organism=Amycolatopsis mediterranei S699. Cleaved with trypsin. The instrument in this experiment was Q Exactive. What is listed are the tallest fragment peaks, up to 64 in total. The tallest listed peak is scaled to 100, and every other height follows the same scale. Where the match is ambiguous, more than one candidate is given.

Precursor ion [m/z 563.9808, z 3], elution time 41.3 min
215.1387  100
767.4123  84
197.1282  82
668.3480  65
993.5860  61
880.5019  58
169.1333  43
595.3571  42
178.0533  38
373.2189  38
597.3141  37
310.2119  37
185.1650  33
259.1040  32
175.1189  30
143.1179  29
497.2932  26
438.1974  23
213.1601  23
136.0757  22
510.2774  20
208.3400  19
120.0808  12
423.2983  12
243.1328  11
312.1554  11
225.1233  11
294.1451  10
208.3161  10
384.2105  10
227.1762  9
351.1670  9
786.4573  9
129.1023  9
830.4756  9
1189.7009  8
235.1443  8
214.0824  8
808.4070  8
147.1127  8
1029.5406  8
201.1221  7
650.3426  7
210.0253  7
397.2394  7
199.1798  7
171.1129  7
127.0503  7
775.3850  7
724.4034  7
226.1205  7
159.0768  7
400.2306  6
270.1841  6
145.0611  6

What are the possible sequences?
ELSGNPVLLVASHPTR
ID confidence: 0.99

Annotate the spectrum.
127.05 (int. SG-H2O) | 143.12 (int. VA-CO) | 145.06 (int. SG) | 159.08 (int. AS) | 169.13 (int. PV-CO) | 171.11 (int. VA) | 175.12 (y1) | 185.17 (int. VL-CO) | 197.13 (int. PV) | 199.18 (int. LL-CO) | 201.12 (int. LS) | 213.16 (int. VL) | 215.14 (a2) | 225.12 (b2-H2O) | 227.18 (int. LL) | 243.13 (b2) | 259.10 (int. SGN) | 310.21 (int. PVL) | 312.16 (b3-H2O) | 373.22 (y3) | 384.21 (y7(2+)) | 423.30 (int. PVLL) | 497.29 (y9(2+)) | 510.28 (y4) | 595.36 (y11(2+)) | 597.31 (y5) | 650.34 (y6-H2O) | 668.35 (y6) | 724.40 (y14(2+)) | 767.41 (y7) | 880.50 (y8) | 993.59 (y9) | 1189.70 (y11)

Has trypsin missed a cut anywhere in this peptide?
No missed sites.